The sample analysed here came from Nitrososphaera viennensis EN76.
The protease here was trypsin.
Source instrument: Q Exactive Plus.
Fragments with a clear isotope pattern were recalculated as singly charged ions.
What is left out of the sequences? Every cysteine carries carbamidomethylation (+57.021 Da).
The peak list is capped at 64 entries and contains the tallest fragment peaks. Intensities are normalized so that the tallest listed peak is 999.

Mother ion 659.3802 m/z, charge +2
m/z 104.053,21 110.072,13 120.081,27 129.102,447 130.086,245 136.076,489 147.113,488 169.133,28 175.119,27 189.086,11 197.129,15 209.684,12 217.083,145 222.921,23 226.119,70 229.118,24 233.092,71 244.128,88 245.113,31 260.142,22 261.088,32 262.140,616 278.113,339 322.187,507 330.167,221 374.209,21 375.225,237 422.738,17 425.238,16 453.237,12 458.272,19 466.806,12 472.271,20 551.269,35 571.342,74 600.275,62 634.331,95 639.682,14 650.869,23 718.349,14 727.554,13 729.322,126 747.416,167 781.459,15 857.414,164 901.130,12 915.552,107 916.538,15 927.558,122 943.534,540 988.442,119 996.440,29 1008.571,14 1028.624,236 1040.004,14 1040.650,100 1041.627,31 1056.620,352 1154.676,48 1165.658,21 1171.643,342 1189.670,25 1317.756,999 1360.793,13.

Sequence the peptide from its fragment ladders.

Given a precursor m/z of 659.3802 and a charge of 2+, the neutral mass equals 1316.746 Da.

y ladder, read from the C-terminal end, beginning with water plus a proton (19.018):
y1 147.113: +128.095 = K
y2 262.140: +115.027 = D
y3 375.225: +113.085 = L/I
y5 571.342: +196.117 = a gap that fits P + V (order open)
y? 927.558: +356.216 = an unresolved gap
y? 1040.650: +113.092 = L/I
y? 1154.676: +114.026 = N
Step from the last y ion to MH+: 163.08 = Y

Beginning at a proton (1.007), read the b ions from the N-terminus:
b2 278.113: +277.106 = a gap that fits N + Y (order open)
b? 634.331: +356.218 = an unresolved gap
b? 747.416: +113.085 = L/I
b? 943.534: +196.118 = a gap that fits P + V (order open)
b? 1056.620: +113.086 = L/I
b? 1171.643: +115.023 = D
Gap between the last b ion and the whole peptide (MH+, less water): 128.10 = K

b 634.331 plus y 927.558 differs from the neutral mass plus two protons by 243.13 = a gap that fits D + K, or R + S (order open)

That gives YNL[243.13 Da]L[196.118 Da]LDK; these steps do not settle the rest. Mass does not tell L from I, so L stands for either.

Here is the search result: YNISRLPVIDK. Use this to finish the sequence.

243.13: SR, 243.133 by calculation
196.118: PV, 196.121 by calculation
Whole peptide: calculated 1316.745 Da, measured 1316.746.

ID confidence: high
Assigned peaks: 147.113 is y(1) | 262.140 is y(2) | 375.225 is y(3) | 571.342 is y(5) | 927.558 is y(8) | 1040.650 is y(9) | 1154.676 is y(10) | 278.113 is b(2) | 634.331 is b(5) | 747.416 is b(6) | 374.209 is b(6)^2 | 422.738 is b(7)^2 | 943.534 is b(8) | 472.271 is b(8)^2 | 1056.620 is b(9) | 1171.643 is b(10) | 129.102 is y(1)-H2O | 130.086 is y(1)-NH3 | 244.128 is y(2)-H2O | 245.113 is y(2)-NH3 | 261.088 is b(2)-NH3 | 1028.624 is a(9) | 650.869 is p-NH3^2 | 1317.756 is p | 169.133 is int(PV-CO) | 197.129 is int(PV) | 229.118 is int(ID) | 425.238 is int(PVID) | 136.076 is immonium Y